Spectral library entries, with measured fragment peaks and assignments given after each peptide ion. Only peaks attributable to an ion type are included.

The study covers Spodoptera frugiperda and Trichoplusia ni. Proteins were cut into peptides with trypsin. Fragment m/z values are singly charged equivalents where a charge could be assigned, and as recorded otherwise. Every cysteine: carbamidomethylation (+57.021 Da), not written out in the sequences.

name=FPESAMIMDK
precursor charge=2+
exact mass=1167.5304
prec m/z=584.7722
Ion m/z|I|Annotation
120.081|204|immonium F
129.102|59|y1-H2O
130.086|44|y1-NH3
147.113|106|y1
199.108|114|int PE-CO
217.134|109|a2
227.103|145|int PE
244.129|32|y2-H2O
245.130|84|b2
262.139|110|y2
290.115|17|int SAM
314.134|44|int PES
374.172|32|b3
385.173|30|int PESA
393.180|155|y3
403.200|17|int SAMI
419.161|34|int ESAM
506.264|66|y4
516.215|76|int PESAM
532.246|26|b5
629.296|47|int PESAMI
637.304|60|y5
663.288|29|b6
708.344|83|y6
777.363|14|y7-H2O
795.374|471|y7
906.406|82|y8-H2O
924.419|471|y8
1003.464|104|y9-H2O
1021.470|999|y9
1168.542|126|parent
Est. probability: 0.99

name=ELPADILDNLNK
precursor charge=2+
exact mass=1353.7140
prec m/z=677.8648
Ion m/z|I|Annotation
129.102|133|y1-H2O
130.086|41|y1-NH3
141.102|147|int PA-CO
147.113|64|y1
169.097|117|int PA
215.139|429|a2
261.157|77|y2
284.125|307|int PAD
397.209|156|int LPAD
488.285|156|y4
603.313|132|y5
829.487|54|y7
944.510|413|y8
1015.544|378|y9
1112.599|999|y10
Est. probability: 0.99